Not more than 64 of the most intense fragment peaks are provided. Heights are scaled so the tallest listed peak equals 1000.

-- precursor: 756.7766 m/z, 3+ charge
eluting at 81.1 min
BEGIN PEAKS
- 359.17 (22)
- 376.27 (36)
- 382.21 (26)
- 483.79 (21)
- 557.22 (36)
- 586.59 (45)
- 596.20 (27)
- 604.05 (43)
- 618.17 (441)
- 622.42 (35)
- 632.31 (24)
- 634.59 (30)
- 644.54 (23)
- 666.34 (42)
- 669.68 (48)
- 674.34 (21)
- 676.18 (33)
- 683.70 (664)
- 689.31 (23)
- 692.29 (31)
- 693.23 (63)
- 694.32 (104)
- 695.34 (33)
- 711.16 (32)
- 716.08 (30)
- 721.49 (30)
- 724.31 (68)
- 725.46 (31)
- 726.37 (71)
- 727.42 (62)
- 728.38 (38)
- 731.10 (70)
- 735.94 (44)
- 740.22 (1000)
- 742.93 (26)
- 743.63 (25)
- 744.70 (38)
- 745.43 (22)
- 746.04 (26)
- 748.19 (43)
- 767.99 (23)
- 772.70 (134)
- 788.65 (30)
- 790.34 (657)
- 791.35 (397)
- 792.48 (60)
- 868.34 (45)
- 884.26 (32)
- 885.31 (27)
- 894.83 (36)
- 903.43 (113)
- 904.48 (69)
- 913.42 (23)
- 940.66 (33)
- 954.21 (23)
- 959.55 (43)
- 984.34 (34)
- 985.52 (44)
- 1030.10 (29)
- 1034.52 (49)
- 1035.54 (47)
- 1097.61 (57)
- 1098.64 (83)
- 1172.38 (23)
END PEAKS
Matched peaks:
596.20	y5
618.17	b10 2+
683.70	b11 2+
692.29	y12 2+
740.22	b12 2+
742.93	y13 2+
790.34	y7
791.35	y7 13C
903.43	y8
904.48	y8 13C
1034.52	y9
1097.61	b9
ID: [TMT6plex]-LVGLDGTVIHMLPPPPVQR, very strong
Chemical formula: C101[13C]4H175N26[15N]O26S
Precursor mass error: +2.3 ppm
Intensity explained: 63%
Backbone bonds with an ion: 7 of 18

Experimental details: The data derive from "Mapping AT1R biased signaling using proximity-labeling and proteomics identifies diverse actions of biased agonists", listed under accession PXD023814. The biological source of the sample is Homo sapiens. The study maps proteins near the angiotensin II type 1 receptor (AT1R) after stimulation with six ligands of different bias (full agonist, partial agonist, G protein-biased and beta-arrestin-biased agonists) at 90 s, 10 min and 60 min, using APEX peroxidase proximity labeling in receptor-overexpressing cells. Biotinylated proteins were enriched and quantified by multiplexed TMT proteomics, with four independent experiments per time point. Recorded for this sample: material: cells (streptavidin-enriched proximity-labeled proteins); genotype: doxycycline-inducible AT1R-APEX overexpression; extract: biotin-streptavidin enrichment; method: TMT multiplexed labeling, Orbitrap. Proteolysis was carried out with trypsin. The method of fragmentation was CID. Low-resolution MS/MS; allow 0.5 m/z on fragment masses.